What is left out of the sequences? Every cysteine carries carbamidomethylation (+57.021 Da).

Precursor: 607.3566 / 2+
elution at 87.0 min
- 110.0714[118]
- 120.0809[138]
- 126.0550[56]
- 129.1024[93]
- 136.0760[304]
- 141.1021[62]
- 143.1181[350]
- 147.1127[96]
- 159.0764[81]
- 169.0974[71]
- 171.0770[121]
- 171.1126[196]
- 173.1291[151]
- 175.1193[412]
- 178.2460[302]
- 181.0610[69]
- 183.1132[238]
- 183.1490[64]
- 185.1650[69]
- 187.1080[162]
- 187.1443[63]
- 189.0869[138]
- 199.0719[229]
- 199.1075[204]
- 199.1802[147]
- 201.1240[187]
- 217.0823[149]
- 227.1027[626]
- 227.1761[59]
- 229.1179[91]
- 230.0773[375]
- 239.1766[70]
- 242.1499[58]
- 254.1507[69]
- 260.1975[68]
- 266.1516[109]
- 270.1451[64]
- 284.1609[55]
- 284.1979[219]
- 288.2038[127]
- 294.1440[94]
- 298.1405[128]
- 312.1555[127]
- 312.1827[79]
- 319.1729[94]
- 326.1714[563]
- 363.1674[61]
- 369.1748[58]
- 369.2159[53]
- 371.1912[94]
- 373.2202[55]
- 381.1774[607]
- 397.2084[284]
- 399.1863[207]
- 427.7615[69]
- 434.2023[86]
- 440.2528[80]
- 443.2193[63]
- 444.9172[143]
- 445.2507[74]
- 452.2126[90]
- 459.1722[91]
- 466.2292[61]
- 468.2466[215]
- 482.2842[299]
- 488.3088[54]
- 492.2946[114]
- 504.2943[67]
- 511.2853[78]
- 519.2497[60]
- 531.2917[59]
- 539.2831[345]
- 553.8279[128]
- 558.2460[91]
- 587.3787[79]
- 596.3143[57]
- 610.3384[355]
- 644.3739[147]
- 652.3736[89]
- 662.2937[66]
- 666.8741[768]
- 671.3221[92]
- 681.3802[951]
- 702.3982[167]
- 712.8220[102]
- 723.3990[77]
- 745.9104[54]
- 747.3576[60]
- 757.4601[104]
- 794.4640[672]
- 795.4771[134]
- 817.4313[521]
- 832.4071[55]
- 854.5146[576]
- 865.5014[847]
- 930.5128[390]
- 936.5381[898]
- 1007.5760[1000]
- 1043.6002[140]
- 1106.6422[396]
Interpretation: GLLLDDVEVIK
Certainty: 0.90
Close rivals: n/a
Calculated mass: 1212.6966 Da; Share of listed intensity explained: 12%; Bond coverage: 8 of 10; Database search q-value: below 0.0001; Measured neutral mass: 1212.699 Da; Order taken from the database: G1-L2, E8-V9
Labelled peaks:
817.43	y7
930.51	y8
143.12	a2
284.20	b3
171.11	b2
702.40	y6
1043.60	y9
147.11	y1
129.10	y1-18
587.38	y5
260.20	y2
488.31	y4
Likely interfering peptide: ESLSAPEVAAAIAQGIHR (3+), giving y1 175.12, b2 217.08, y4 482.28, y5 610.34, y6 681.38, y7 794.46, y8 865.50, y9 936.54, y10 1007.58, y11 1106.64

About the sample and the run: Sample origin: Moorella thermoacetica ATCC 39073. Digestion was done with trypsin. The fragmentation method was HCD, and the measurements were made on Orbitrap Fusion Lumos.